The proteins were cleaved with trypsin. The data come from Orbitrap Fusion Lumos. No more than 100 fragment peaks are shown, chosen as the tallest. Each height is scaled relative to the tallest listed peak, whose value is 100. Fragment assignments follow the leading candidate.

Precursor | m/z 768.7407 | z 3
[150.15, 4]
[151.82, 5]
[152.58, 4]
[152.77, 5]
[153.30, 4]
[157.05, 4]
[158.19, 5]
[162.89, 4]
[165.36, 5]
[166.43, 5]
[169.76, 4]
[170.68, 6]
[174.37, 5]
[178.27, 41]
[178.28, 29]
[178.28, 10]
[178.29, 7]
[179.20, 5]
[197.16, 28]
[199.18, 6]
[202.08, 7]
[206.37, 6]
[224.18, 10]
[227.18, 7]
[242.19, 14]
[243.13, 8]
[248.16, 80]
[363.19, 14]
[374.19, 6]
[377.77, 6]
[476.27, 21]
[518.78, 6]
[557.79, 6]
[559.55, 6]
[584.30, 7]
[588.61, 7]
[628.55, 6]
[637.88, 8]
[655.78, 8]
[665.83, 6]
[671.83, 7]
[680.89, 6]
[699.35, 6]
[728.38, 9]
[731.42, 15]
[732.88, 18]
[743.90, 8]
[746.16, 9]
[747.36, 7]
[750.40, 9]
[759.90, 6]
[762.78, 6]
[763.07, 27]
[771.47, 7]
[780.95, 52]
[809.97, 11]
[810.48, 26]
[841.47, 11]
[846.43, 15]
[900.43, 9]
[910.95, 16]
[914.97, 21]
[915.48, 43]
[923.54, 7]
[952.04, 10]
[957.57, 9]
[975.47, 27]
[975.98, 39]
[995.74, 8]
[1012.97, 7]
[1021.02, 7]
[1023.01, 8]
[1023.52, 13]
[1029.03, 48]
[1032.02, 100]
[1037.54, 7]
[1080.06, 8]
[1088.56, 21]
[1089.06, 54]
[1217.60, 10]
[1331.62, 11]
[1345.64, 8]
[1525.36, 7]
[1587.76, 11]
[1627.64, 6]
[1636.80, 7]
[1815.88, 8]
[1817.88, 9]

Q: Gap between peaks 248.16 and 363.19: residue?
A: Peak-to-peak difference 115.03; matches aspartate (D), residue mass 115.03.

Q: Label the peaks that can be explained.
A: 248.16 is y2 +TK; 363.19 is y3 +D; 476.27 is y4 +I; 1217.60 is y10; 846.43 is y14(2+); 910.95 is y15(2+) +E; 975.47 is y16(2+) +E; 1032.02 is y17(2+) +L; 1088.56 is y18(2+) +I; 242.19 is b2 +KI; 841.47 is b7; 743.90 is b12(2+); 914.97 is b15(2+) +LND; 1029.03 is b17(2+) +ID; 1023.01 is y17-H2O(2+); 1080.06 is y18-NH3(2+); 224.18 is b2-H2O; 763.07 is precursor-NH3(3+); 915.48 is b15(2+) M+1; 975.98 is y16(2+) M+1; 1023.52 is y17-H2O(2+) M+1

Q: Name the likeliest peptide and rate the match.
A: KILEELDFVRNELNDIDTK
Chance of being right: 99%